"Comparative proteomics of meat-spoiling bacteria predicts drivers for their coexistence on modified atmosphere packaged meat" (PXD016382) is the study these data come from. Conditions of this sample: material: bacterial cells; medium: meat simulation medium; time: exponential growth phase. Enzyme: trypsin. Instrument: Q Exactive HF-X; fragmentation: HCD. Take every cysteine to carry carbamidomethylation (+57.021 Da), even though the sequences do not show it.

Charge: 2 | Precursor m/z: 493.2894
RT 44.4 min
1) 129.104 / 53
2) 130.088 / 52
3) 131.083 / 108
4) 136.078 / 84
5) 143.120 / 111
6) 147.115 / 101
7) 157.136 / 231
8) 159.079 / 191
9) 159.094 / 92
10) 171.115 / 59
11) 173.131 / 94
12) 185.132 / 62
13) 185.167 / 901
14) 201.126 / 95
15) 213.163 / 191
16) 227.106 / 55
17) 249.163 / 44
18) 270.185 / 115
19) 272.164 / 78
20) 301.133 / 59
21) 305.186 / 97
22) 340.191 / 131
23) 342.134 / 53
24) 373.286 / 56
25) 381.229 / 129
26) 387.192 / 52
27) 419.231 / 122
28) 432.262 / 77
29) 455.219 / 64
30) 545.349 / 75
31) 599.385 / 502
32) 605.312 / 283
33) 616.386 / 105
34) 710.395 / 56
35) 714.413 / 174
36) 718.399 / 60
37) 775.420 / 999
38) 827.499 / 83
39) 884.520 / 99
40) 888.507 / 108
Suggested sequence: TGLDPELIK
Probability: 99%
Molecular formula: C44H76N10O15 | Mass error: +15.3 ppm | Observed mass: 984.564 Da | Residues whose order the peaks leave open: P5-E6
Peak identities:
147.115 y1
373.286 y3
599.385 y5
714.413 y6
827.499 y7
884.520 y8
159.079 b2
272.164 b3
387.192 b4
129.104 y1-H2O
130.088 y1-NH3
131.083 a2
340.191 int PEL
342.134 int DPE
455.219 int LDPE